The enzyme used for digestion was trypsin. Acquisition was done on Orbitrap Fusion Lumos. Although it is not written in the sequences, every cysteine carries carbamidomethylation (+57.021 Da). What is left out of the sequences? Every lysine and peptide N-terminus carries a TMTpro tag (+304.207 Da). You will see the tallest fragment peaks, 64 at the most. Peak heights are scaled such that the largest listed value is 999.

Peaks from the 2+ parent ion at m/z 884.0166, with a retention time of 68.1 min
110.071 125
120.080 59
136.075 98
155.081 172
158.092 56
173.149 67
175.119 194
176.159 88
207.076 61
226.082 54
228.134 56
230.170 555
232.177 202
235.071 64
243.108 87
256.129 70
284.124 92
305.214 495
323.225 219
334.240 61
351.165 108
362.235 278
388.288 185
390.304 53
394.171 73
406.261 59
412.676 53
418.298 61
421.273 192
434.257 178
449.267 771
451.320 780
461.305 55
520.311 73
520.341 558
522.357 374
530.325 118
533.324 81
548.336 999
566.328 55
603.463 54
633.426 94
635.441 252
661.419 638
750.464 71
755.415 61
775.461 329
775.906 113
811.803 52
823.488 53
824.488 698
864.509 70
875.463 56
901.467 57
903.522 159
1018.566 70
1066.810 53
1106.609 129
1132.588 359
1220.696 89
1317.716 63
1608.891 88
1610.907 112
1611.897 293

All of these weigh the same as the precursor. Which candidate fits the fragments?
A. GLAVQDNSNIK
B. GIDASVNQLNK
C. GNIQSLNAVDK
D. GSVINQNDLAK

GSVINQNDLAK, candidate D. Count of matched b and y ions: 2 for A, 2 for B, 2 for C and 13 for D.

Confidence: 0.99
Identified fragments: internal IN (228.134) | internal NQ (243.108) | tag ion (305.214) | a1 (334.240) | b1 (362.235) | a2 (421.273) | b2 (449.267) | y1 (451.320) | a3 (520.341) | y2 (522.357) | b3-H2O (530.325) | b3 (548.336) | a4 (633.426) | y3 (635.441) | b4 (661.419) | y4 (750.464) | b5 (775.461) | y5 (864.509) | b6 (903.522) | y7 (1106.609) | b8 (1132.588)